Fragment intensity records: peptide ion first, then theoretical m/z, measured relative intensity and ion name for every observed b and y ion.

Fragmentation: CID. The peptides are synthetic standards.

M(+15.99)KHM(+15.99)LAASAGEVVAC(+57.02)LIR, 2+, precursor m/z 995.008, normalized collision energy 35
288.203: 158 y2, 401.287: 441 y3, 413.197: 219 b3, 487.233: 79 b9^2, 508.781: 64 y9^2, 560.232: 838 b4
561.318: 1028 y4, 623.335: 102 y12^2, 629.800: 292 b12^2, 632.355: 1975 y5, 658.853: 444 y13^2, 673.316: 1237 b5
679.334: 374 b13^2, 714.852: 176 b14^2, 715.395: 517 y14^2, 731.423: 1548 y6, 744.353: 1096 b6, 788.913: 440 y15^2
815.390: 1387 b7, 830.492: 2094 y7, 851.410: 856 b16^2, 857.442: 10000 y16^2, 902.422: 2019 b8, 907.952: 654 b17^2
921.490: 2695 y17^2, 959.534: 2642 y8, 973.459: 5220 b9, 1016.556: 3025 y9, 1030.481: 519 b10, 1087.593: 2483 y10
1159.523: 670 b11, 1174.625: 3762 y11, 1245.662: 3428 y12, 1258.592: 590 b12, 1316.699: 3691 y13, 1357.660: 429 b13
1428.697: 207 b14, 1429.783: 2191 y14, 1576.819: 1472 y15, 1588.728: 307 b15, 1701.812: 318 b16, 1713.877: 1041 y16
1814.896: 444 b17

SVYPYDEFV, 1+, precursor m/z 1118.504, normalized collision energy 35
394.197: 44 y3, 447.224: 47 b4, 509.224: 85 y4, 610.287: 319 b5, 672.288: 53 y5, 725.314: 393 b6
769.340: 10000 y6, 854.357: 2152 b7, 932.404: 6230 y7, 1001.425: 4468 b8, 1031.472: 23 y8

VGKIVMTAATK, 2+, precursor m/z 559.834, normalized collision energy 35
157.097: 3 b2, 246.145: 41 y5^2, 248.160: 313 y2, 249.176: 32 b5^2, 285.192: 1890 b3, 314.696: 14 b6^2
319.198: 247 y3, 361.199: 23 y7^2, 365.220: 50 b7^2, 390.235: 485 y4, 398.276: 5244 b4, 400.739: 116 b8^2
436.257: 97 b9^2, 481.789: 3774 y9^2, 486.781: 135 b10^2, 491.282: 1046 y5, 497.345: 1615 b5, 510.300: 2634 y10^2
622.323: 3149 y6, 628.385: 729 b6, 721.391: 10000 y7, 729.433: 384 b7, 800.470: 385 b8, 834.475: 6787 y8
871.507: 593 b9, 962.570: 200 y9, 972.555: 528 b10, 1019.592: 122 y10

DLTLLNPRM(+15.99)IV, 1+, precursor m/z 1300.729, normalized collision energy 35
378.206: 42 y3, 443.250: 63 b4, 534.307: 18 y4, 556.334: 58 b5, 631.360: 733 y5, 670.377: 188 b6
745.403: 107 y6, 767.430: 44 b7, 858.487: 246 y7, 923.531: 1764 b8, 971.571: 366 y8, 1070.566: 527 b9
1072.618: 307 y9, 1183.650: 2139 b10, 1185.702: 10000 y10

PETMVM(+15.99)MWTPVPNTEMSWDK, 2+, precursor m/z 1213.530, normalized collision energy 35
448.219: 174 y3, 459.191: 97 b4, 535.251: 432 y4, 558.259: 339 b5, 652.303: 34 y11^2, 666.292: 495 y5
705.295: 339 b6, 795.334: 218 y6, 836.335: 699 b7, 861.387: 172 y14^2, 896.382: 284 y7, 1010.425: 233 y8
1022.414: 1422 b8, 1049.959: 106 y17^2, 1100.483: 291 y18^2, 1107.478: 10000 y9, 1123.462: 2927 b9, 1165.004: 155 y19^2
1206.546: 74 y10, 1220.515: 95 b10, 1303.599: 9795 y11, 1319.583: 3525 b11, 1404.646: 4656 y12, 1530.679: 117 b13
1590.726: 1731 y13, 1631.727: 124 b14, 1721.766: 502 y14, 1760.769: 170 b15, 1868.802: 695 y15, 1891.810: 241 b16
1967.870: 163 y16, 1978.842: 88 b17

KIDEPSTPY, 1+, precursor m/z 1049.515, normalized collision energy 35
357.213: 314 b3, 380.182: 341 y3, 467.214: 88 y4, 486.256: 1155 b4, 564.266: 2458 y5, 583.309: 321 b5
670.341: 627 b6, 693.309: 837 y6, 771.388: 10000 b7, 808.336: 56 y7, 868.441: 2054 b8, 921.420: 111 y8

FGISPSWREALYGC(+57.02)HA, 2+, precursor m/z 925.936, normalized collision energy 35
318.181: 202 b3, 387.145: 1164 y3, 405.213: 553 b4, 444.166: 2778 y4, 466.243: 111 b8^2, 502.266: 139 b5
566.283: 90 b10^2, 589.298: 480 b6, 607.229: 3748 y5, 622.825: 461 b11^2, 675.306: 646 y11^2, 704.356: 570 b12^2
720.313: 2211 y6, 723.833: 7407 y12^2, 767.349: 7114 y13^2, 775.377: 1153 b7, 791.350: 1604 y7, 812.882: 1266 b14^2
823.891: 1220 y14^2, 852.402: 2358 y15^2, 881.412: 10000 b15^2, 920.393: 26 y8, 931.478: 205 b8, 1060.521: 1707 b9
1076.494: 1830 y9, 1131.558: 2764 b10, 1244.642: 5283 b11, 1262.573: 814 y10, 1349.606: 535 y11, 1407.706: 6069 b12
1446.658: 2783 y12, 1464.727: 2260 b13, 1533.690: 1868 y13, 1624.758: 2942 b14, 1646.774: 12 y14, 1703.796: 37 y15

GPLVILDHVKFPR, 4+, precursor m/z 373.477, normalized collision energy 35
136.589: 32 y2^2, 155.081: 957 b2, 175.119: 143 y1, 183.117: 83 y4^3, 210.124: 219 y3^2, 216.139: 9 y5^3
261.826: 535 y6^3, 268.166: 704 b3, 272.172: 414 y2, 274.171: 89 y4^2, 300.168: 144 y7^3, 323.705: 150 y5^2
337.863: 1315 y8^3, 358.222: 97 b10^3, 367.234: 76 b4, 375.557: 83 y9^3, 392.235: 588 y6^2, 407.245: 251 b11^3
408.580: 2847 y10^3, 419.240: 214 y3, 423.248: 56 b8^2, 439.596: 41 b12^3, 446.275: 5352 y11^3, 449.748: 3872 y7^2
472.782: 40 b9^2, 478.626: 282 y12^3, 480.318: 912 b5, 506.290: 10000 y8^2, 536.829: 58 b10^2, 547.335: 153 y4
562.832: 5342 y9^2, 593.402: 87 b6, 610.364: 15 b11^2, 612.367: 656 y10^2, 646.404: 47 y5, 668.909: 15 y11^2
708.429: 44 b7, 783.462: 4 y6, 845.488: 5 b8, 898.489: 2 y7, 944.556: 2 b9

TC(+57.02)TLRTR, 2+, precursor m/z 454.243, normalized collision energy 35
175.119: 1510 y1, 262.086: 1320 b2, 273.180: 183 y4^2, 276.167: 787 y2, 316.663: 159 b5^2, 323.703: 707 y5^2
363.133: 627 b3, 367.187: 281 b6^2, 403.719: 667 y6^2, 432.268: 10000 y3, 476.217: 147 b4, 545.352: 352 y4
632.318: 906 b5, 646.399: 3530 y5, 733.366: 1075 b6, 806.430: 34 y6